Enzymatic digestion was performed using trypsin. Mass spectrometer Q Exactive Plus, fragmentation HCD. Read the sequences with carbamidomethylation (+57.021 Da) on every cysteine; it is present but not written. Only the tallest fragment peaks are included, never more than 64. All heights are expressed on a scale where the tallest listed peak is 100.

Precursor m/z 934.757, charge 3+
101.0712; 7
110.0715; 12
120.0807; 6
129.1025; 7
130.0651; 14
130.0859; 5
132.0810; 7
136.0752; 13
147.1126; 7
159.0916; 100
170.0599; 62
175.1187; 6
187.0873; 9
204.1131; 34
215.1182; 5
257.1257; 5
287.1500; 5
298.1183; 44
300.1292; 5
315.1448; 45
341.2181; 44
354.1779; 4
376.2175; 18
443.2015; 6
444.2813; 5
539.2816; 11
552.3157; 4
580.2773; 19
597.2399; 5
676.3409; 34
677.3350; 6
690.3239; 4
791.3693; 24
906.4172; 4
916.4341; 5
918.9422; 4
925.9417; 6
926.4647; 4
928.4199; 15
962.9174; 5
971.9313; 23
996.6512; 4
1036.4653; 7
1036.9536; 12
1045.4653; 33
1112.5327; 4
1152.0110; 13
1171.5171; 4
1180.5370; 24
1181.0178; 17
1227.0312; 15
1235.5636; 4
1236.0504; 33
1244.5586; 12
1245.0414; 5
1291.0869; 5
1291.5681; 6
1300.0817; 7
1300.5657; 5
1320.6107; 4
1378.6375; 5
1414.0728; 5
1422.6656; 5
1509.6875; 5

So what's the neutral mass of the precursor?
2801.249 Da. Working: subtract the proton mass 1.00728 from the m/z, then multiply by 3.

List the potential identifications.
WQQGNVFSCSVMHEALHN[+0.9840]HYTQK 99%

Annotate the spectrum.
imm. W 159.0916, b2 315.1448, b2-17 298.1183, y5 676.3409, y21-17(2+) 1236.0504, y17(2+) 1045.4653, y20(2+) 1180.5370, y6 791.3693, y16(2+) 971.9313, y3 376.2175, y7 928.4199, y19(2+) 1152.0110, imm. Y 136.0752, y21(2+) 1244.5586, y17-17(2+) 1036.9536, imm. H 110.0715, y4 539.2816, y1-18 129.1025, y1 147.1126, y17-18(2+) 1036.4653, imm. Q 101.0712, y22-17(2+) 1300.0817, b3 443.2015, imm. F 120.0807, y11 1378.6375, y1-17 130.0859, int(QGN) 300.1292, b5-17 597.2399, a2 287.1500, int(QQ) 257.1257, y12 1509.6875, y16-18(2+) 962.9174, y9 1112.5327, y21-18(2+) 1235.5636, y20-18(2+) 1171.5171

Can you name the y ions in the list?
y1, y3, y4, y5, y6, y7, y9, y11, y12, y16, y17, y19, y20 and y21.